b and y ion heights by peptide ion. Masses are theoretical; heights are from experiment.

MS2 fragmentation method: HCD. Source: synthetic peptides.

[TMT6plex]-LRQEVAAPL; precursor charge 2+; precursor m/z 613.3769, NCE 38
[
997.599  2800 b7
926.562  1700 b6
883.500  100 y8
855.525  500 b5
756.457  700 b4
547.830  600 b8^2
499.303  3301 b7^2
463.785  4399 b6^2
428.266  1500 b5^2
378.732  1899 b4^2
343.254  100 b1
300.192  700 y3
229.155  10000 y2
]

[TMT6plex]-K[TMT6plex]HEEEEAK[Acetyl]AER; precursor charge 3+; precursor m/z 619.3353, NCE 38
[
1269.571  2400 y10
1132.512  2700 y9
1003.469  4099 y8
874.427  2600 y7
841.443  4199 b10^2
776.922  3401 b9^2
745.384  1700 y6
741.404  10000 b8^2
656.351  4800 b7^2
635.289  1899 y10^2
620.832  5801 b6^2
616.341  3101 y5
556.311  3000 b5^2
491.790  4399 b4^2
427.268  5200 b3^2
362.747  2600 b2^2
294.218  1600 b1^2
175.119  8501 y1
]

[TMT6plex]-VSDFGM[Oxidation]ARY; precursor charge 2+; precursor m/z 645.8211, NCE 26
[
962.404  1400 y8
953.460  400 b7
882.423  700 b6
875.372  100 y7
760.345  6099 y6
735.387  800 b5
678.366  600 b4
555.284  2400 b8^2
531.298  10000 b3
416.271  300 b2
409.219  300 y3
329.239  1801 b1
182.081  300 y1
]

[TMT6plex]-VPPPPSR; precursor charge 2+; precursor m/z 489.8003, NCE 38
[
650.362  10000 y6
553.309  1700 y5
456.257  900 y4
426.291  700 b2
329.239  7202 b1
325.685  1000 y6^2
277.158  900 y5^2
175.119  3101 y1
]

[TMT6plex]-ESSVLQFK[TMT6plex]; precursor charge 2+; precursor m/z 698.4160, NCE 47
[
873.488  700 b6
764.487  700 y4
745.429  1899 b5
651.403  1000 y3
632.345  4800 b4
533.277  10000 b3
523.344  2900 y2
446.245  4600 b2
376.276  4700 y1
359.213  7002 b1
]

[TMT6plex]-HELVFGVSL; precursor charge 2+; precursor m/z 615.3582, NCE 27
[
1011.582  2400 b7
912.514  3201 b6
855.493  1400 b5
708.424  3000 b4
609.356  1300 b3
549.811  2600 b8^2
522.292  600 y5
506.295  1899 b7^2
496.272  300 b2
456.761  10000 b6^2
428.250  900 b5^2
375.224  200 y4
354.716  1000 b4^2
318.202  300 y3
219.134  3999 y2
132.102  300 y1
110.071  200 immonium H
]

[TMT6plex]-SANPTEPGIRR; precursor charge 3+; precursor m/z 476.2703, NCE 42
[
925.521  100 y8
829.425  400 b6
828.469  100 y7
727.421  200 y6
700.383  500 b5
626.846  100 b10^2
598.378  1700 y5
502.282  10000 b3
501.326  300 y4
463.264  700 y8^2
444.304  100 y3
388.239  3301 b2
364.214  100 y6^2
331.220  200 y2
317.202  1400 b1
299.693  7798 y5^2
251.166  200 y4^2
175.119  4199 y1
]

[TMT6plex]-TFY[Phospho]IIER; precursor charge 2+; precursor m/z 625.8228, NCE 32
[
1076.527  1801 b6
947.484  1899 b5
920.428  800 y6
834.400  2500 b4
773.359  400 y5
721.316  1899 b3
530.330  400 y4
478.286  1000 b2
417.246  600 y3
331.218  1700 b1
304.162  3000 y2
175.119  10000 y1
]